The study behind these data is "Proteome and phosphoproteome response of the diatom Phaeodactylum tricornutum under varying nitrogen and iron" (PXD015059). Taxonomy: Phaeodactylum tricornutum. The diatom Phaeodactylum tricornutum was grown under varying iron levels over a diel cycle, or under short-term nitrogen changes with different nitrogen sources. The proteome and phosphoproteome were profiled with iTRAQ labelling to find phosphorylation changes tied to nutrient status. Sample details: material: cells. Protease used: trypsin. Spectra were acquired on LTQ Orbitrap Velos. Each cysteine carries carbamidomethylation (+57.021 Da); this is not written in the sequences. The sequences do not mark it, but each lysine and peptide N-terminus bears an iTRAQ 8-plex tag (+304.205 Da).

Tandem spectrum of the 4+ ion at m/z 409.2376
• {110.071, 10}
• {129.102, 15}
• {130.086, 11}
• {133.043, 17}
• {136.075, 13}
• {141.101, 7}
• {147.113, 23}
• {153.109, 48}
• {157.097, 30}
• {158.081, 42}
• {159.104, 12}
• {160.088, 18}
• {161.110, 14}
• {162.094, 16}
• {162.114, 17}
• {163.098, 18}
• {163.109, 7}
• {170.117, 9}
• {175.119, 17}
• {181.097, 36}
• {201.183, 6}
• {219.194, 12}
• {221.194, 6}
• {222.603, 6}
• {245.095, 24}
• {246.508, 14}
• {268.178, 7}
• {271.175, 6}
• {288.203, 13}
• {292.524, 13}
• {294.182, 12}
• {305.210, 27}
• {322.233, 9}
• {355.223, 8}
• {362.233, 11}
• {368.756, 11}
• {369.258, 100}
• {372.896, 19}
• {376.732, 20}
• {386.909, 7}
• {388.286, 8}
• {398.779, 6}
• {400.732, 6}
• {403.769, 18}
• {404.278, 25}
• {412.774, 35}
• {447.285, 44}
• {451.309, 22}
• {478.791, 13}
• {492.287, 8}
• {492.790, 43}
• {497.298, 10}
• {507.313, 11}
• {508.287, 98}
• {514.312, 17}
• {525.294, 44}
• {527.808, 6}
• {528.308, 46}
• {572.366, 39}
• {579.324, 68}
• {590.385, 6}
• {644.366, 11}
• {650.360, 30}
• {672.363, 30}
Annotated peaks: y1 at 175.119, y2 at 288.203, y4 at 508.287, y5 at 579.324, y6 at 650.360, b1 2+ at 369.258, b2 2+ at 412.774, b3 2+ at 492.790, b4 2+ at 528.308, y2-NH3 at 271.175, b2-H2O 2+ at 403.769, immonium C(cam) at 133.043, immonium Y at 136.075, whole tag at 305.210
Matches:
  KSCAAGYIR, probability 0.99
Chemical formula: C57[13C]14H120N20[15N]2O19S
Calculated monoisotopic mass: 1632.9231 Da
Cleavages seen: 7 of 8
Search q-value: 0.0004
From protein: Multifunctional fusion protein (rbcS, Q9TK51)
Measured neutral mass: 1632.921 Da